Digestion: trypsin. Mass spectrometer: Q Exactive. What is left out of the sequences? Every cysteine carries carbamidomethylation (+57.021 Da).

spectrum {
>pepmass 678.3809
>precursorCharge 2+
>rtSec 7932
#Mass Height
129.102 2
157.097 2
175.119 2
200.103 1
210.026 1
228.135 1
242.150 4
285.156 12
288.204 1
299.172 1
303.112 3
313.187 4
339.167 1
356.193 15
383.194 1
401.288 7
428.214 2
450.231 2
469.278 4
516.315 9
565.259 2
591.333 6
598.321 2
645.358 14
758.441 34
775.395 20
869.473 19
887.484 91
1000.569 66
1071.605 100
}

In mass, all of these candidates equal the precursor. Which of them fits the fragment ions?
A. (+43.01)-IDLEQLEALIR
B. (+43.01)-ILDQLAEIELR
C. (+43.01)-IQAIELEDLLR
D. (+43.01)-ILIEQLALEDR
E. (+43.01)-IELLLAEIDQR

The answer is C. How many b and y ions does each candidate match? 4 for A, 3 for B, 14 for C, 2 for D and 2 for E.

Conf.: 90%
Assigned peaks: 1071.605 y9+, 887.484 y7+, 1000.569 y8+, 758.441 y6+, 869.473 y7-H2O+, 356.193 b3+, 645.358 y5+, 285.156 b2+, 516.315 y4+, 401.288 y3+, 591.333 y10-H2O++, 313.187 int(QAI), 469.278 b4+, 598.321 b5+, 129.102 a1+, 157.097 b1+, 175.119 y1+, 288.204 y2+, 339.167 b3-NH3+, 200.103 int(QA)